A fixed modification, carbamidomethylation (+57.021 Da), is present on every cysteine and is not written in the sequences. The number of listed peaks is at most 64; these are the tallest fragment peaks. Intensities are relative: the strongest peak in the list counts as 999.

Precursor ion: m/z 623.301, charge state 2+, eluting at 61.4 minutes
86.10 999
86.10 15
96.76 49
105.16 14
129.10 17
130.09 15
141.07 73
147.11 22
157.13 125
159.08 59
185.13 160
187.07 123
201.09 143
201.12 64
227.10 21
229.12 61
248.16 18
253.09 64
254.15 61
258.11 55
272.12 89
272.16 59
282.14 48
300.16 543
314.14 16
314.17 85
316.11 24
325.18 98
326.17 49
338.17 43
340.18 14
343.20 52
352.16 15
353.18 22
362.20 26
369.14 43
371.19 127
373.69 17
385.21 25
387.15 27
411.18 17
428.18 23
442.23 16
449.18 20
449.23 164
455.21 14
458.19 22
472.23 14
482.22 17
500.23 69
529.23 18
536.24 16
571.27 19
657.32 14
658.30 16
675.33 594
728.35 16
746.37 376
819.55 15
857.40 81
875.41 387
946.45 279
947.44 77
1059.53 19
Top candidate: ADLAEAPESNTK
How sure: 99%
PTMs: none
Elemental formula: C51H84N14O22
Matched intensity: 86%
Cleavages seen: 9 of 11
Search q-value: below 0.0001
Residues whose order the peaks leave open: A1-D2, P7-E8
Assigned peaks: 86.10 -> L/I immonium | 129.10 -> y1-H2O | 130.09 -> y1-NH3 | 147.11 -> y1 | 157.13 -> internal-LA-CO | 159.08 -> a2 | 185.13 -> internal-LA | 187.07 -> b2 | 201.09 -> internal-AE | 201.12 -> internal-DL-CO | 227.10 -> internal-PE | 229.12 -> internal-DL | 248.16 -> y2 | 272.12 -> internal-AEA | 272.16 -> a3 | 282.14 -> b3-H2O | 300.16 -> b3 | 314.14 -> internal-PES | 314.17 -> internal-LAE | 338.17 -> y6++ | 343.20 -> a4 | 353.18 -> b4-H2O | 362.20 -> y3 | 371.19 -> b4 | 373.69 -> y7++ | 385.21 -> internal-LAEA | 428.18 -> internal-PESN | 449.23 -> y4 | 482.22 -> b5-H2O | 500.23 -> b5 | 529.23 -> internal-PESNT | 571.27 -> b6 | 657.32 -> y6-H2O | 658.30 -> y6-NH3 | 675.33 -> y6 | 728.35 -> y7-H2O | 746.37 -> y7 | 857.40 -> y8-H2O | 875.41 -> y8 | 946.45 -> y9 | 1059.53 -> y10

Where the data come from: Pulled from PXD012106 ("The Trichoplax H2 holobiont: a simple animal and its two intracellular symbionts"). The sample analysed here came from Trichoplax sp. H2. The sample: material: whole animals. The protease used was trypsin. Setup: Q Exactive, HCD.